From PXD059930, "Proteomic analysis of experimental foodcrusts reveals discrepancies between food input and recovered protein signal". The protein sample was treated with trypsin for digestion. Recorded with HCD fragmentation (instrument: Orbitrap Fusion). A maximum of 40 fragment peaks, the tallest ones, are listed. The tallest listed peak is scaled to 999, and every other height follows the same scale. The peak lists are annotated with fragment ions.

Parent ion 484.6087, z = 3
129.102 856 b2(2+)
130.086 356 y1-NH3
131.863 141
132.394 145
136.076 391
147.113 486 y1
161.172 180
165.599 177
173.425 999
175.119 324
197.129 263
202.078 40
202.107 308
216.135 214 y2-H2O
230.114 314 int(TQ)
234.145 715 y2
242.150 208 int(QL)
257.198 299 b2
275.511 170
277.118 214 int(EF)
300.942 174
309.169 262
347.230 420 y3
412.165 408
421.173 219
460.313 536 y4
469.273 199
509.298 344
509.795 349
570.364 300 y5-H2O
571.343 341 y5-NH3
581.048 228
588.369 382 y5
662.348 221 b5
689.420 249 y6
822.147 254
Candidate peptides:
1. KKEFETTQLLSK [confident]
PTMs: none; Error: +0.8 ppm; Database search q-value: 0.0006; Observed mass: 1450.804 Da; Order not shown by the fragments: E3-E5